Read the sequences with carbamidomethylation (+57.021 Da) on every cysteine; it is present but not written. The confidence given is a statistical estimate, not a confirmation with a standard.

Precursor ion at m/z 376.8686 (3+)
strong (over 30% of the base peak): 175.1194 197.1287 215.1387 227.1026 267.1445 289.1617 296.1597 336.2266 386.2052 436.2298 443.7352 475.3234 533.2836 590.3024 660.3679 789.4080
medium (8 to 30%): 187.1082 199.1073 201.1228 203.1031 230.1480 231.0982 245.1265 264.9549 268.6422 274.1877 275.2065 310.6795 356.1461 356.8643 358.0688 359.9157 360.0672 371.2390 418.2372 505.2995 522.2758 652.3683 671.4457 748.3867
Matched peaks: 175.1194 y1+ +R; 418.2372 y3+ +KD; 660.3679 y5+ +EI; 789.4080 y6+ +E; 443.7352 y7++ +P; 296.1597 y7+++; 386.2052 y6-H2O++; 215.1387 a2+; 356.1461 int PEE
Interpretation: EIPEEIKDR (98%)
Calculated mass: 1127.5823 Da
Intensity explained: 36%
Bonds covered: 5 of 8
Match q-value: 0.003
Protein match: biotin--[biotin carboxyl-carrier protein] ligase (birA, O66837)
Observed mass: 1127.584 Da
Stretches of unproven order: E1-I2, E5-I6, K7-D8

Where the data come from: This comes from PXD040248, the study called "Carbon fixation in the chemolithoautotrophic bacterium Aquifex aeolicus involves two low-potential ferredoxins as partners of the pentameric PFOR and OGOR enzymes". The sample was obtained from Aquifex aeolicus. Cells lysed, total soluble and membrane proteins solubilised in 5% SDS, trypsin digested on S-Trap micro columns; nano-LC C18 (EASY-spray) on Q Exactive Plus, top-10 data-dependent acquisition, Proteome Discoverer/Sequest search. Conditions of this sample: strain: VF5; material: cells; medium: SME mineral medium with H2/CO2 and thiosulfate; time: late exponential phase; extract: soluble fraction. Digestion was done with trypsin. MS/MS fragmentation: HCD.